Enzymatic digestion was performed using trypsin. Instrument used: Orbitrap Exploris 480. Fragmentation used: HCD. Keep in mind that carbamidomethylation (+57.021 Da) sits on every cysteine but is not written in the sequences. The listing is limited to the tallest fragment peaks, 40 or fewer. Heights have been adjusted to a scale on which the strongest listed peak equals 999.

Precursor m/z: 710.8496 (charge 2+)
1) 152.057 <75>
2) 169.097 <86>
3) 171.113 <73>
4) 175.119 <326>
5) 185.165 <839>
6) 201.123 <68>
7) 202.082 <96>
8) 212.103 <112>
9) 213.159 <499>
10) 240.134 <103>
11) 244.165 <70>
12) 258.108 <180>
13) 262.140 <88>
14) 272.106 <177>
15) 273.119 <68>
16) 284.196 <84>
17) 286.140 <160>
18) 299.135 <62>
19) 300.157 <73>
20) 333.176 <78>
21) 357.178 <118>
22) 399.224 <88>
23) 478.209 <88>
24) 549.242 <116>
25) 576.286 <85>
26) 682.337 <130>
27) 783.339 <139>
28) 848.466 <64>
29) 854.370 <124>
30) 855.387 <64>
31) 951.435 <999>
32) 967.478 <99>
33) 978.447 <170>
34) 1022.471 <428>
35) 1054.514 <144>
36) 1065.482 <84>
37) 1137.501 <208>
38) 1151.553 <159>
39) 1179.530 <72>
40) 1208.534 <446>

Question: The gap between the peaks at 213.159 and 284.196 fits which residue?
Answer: The gap is 71.037, which matches alanine (A), residue mass 71.037.

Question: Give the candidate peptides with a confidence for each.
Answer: IVADAPAAYAGMDR [very strong, 99%]

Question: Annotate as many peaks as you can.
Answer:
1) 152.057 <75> unknown
2) 169.097 <86> internal-AP
3) 171.113 <73> internal-VA
4) 175.119 <326> y1
5) 185.165 <839> a2
6) 201.123 <68> unknown
7) 202.082 <96> unknown
8) 212.103 <112> unknown
9) 213.159 <499> b2
10) 240.134 <103> internal-APA
11) 244.165 <70> unknown
12) 258.108 <180> internal-ADA
13) 262.140 <88> unknown
14) 272.106 <177> unknown
15) 273.119 <68> y2-NH3
16) 284.196 <84> b3
17) 286.140 <160> internal-VAD
18) 299.135 <62> unknown
19) 300.157 <73> unknown
20) 333.176 <78> unknown
21) 357.178 <118> internal-VADA
22) 399.224 <88> b4
23) 478.209 <88> y4
24) 549.242 <116> y5
25) 576.286 <85> unknown
26) 682.337 <130> unknown
27) 783.339 <139> y7
28) 848.466 <64> unknown
29) 854.370 <124> unknown
30) 855.387 <64> unknown
31) 951.435 <999> y9
32) 967.478 <99> unknown
33) 978.447 <170> unknown
34) 1022.471 <428> y10
35) 1054.514 <144> unknown
36) 1065.482 <84> unknown
37) 1137.501 <208> y11
38) 1151.553 <159> unknown
39) 1179.530 <72> unknown
40) 1208.534 <446> y12

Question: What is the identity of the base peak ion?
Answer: The peak at m/z 951.435 is the ion y9, which here means the last 9 residues (PAAYAGMDR), charge 1+.

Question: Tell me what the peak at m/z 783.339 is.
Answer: That peak, m/z 783.339, is y7: the last 7 residues (AYAGMDR), charge 1+.